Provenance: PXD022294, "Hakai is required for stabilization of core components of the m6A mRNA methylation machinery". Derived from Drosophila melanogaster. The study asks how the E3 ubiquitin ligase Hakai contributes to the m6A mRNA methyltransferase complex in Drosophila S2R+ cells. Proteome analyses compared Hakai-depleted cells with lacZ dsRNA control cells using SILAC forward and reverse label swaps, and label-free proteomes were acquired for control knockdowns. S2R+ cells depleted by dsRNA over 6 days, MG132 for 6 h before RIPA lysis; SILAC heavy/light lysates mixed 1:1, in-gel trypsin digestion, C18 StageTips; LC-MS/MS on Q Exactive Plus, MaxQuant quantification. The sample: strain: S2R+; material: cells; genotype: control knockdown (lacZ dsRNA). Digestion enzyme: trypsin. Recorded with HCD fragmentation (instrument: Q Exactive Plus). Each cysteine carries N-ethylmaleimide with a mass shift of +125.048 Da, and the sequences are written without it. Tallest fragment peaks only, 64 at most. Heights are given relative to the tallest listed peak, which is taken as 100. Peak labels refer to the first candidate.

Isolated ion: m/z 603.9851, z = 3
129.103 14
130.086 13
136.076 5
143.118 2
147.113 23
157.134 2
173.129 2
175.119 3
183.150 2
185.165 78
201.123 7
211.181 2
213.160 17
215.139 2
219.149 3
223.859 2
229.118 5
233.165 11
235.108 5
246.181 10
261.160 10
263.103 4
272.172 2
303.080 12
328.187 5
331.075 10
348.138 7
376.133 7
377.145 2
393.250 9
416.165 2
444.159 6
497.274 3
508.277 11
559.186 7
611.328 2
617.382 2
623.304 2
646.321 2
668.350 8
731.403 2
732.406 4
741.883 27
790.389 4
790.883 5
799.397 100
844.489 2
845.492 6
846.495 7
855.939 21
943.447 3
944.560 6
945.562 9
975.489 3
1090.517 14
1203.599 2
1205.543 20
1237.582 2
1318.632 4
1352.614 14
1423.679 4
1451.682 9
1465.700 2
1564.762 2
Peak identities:
147.113,y1
246.181,y2
393.250,y3
508.277,y4
623.304,y5
497.274,y8 2+
611.328,y10 2+
668.350,y11 2+
741.883,y12 2+
799.397,y13 2+
855.939,y14 2+
213.160,b2
328.187,b3
1564.762,b13
129.103,y1-H2O
130.086,y1-NH3
790.389,y13-H2O 2+
790.883,y13-NH3 2+
185.165,a2
201.123,int. ID-CO
215.139,int. TL
229.118,int. ID
235.108,int. DF-CO
263.103,int. DF
377.145,int. DFN
Suggested sequence: VIDFNLDRTLDDFVK
Match confidence: very strong, 99%
Mods: none
Calculated mass: 1808.9309 Da
Bonds covered: 11 of 14
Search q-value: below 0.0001
Source protein: Protein disulfide-isomerase (Pdi, P54399)
Residues: 453-467
Measured neutral mass: 1808.933 Da
Residues the ladder does not order: L6-D7, R8-L10